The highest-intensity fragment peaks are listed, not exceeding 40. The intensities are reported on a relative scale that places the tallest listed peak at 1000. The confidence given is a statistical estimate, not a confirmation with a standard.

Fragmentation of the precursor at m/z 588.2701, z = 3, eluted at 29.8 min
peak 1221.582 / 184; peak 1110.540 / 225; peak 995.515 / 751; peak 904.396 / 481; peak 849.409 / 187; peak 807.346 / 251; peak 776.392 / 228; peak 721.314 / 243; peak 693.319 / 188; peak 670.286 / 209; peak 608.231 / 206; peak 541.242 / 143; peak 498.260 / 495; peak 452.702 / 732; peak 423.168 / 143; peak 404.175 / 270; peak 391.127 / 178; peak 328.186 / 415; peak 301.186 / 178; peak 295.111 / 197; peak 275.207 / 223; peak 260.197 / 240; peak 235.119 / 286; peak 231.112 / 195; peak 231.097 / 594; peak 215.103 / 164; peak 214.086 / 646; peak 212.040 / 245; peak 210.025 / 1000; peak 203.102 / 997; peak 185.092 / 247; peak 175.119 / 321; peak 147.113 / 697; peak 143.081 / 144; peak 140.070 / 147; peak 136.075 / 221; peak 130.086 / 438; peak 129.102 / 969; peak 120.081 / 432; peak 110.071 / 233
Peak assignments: y1 +K = 147.113, y2 +K = 275.207, y8 = 995.515, y8++ = 498.260, y9 +D = 1110.540, y11++ +M[Oxidation]Q = 693.319, b2 +TE = 231.097, y1-H2O = 129.102, y1-NH3 = 130.086, y10-NH3 = 1221.582, a2 = 203.102, int. M[Oxidation]QD = 391.127, int. FM[Oxidation]Q = 423.168, int. PDEEH = 608.231, int. PDEEHL = 721.314, immonium H = 110.071, immonium F = 120.081
Hits:
- TEFM[Oxidation]QDPDEEHLKK, 0.90
Modified residues: oxidation on M4; Theoretical neutral mass: 1761.7880 Da; Precursor error: +0.3 ppm; Source protein: PDZ and LIM domain protein 7 (PDLIM7, Q9NR12); Location: 176-189; Precursor neutral mass: 1761.788 Da; Residues whose order the peaks leave open: T1-E2, M4-Q5, P7-L12

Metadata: Source organism: Homo sapiens. Sample details: clinical group: histologically normal; time: adult; material: urinary bladder; extract: SDS-PAGE gel protein fractionation; method: gel fractionation, LTQ Orbitrap Elite; fraction: 18. The data were collected using HCD fragmentation.